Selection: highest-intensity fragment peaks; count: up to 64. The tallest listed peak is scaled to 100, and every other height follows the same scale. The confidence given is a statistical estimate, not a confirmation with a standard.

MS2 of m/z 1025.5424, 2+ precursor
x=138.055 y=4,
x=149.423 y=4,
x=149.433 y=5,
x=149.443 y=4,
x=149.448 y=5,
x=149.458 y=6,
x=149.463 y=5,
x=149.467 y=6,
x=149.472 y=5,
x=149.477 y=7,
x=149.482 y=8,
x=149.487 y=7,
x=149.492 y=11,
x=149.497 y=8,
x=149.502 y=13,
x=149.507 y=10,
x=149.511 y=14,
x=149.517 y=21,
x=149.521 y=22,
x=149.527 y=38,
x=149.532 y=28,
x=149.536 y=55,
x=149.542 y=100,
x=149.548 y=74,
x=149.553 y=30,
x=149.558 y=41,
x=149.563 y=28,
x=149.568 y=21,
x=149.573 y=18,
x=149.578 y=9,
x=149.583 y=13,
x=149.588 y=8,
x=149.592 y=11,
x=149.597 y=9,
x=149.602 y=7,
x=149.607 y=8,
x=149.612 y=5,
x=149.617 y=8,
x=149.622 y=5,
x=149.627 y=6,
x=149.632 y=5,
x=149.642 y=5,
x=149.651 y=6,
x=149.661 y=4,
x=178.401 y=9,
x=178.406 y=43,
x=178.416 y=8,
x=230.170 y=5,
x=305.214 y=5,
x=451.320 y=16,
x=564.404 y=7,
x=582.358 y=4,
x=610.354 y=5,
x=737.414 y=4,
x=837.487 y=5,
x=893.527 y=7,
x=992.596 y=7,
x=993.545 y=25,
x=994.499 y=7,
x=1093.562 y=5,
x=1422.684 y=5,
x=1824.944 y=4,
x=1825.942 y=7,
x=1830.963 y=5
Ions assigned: tag ion = 305.21, y1 = 451.32, y2 = 564.40, a3 = 582.36, b3 = 610.35, y5 = 893.53, y6 = 992.60, precursor-CH4SO²⁺ = 993.55, b6-CH4SO = 994.50, b7-CH4SO = 1093.56, b10-CH4SO = 1422.68
Candidate sequences: {"(+304.21)-TGFM(+15.99)WDVAEELK(+304.21)": "50%"}

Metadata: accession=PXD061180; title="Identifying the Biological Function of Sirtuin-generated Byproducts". The specimen is from Homo sapiens. Proteolytic enzyme: trypsin. For these measurements the instrument was Orbitrap Fusion Lumos and fragmentation was done by HCD.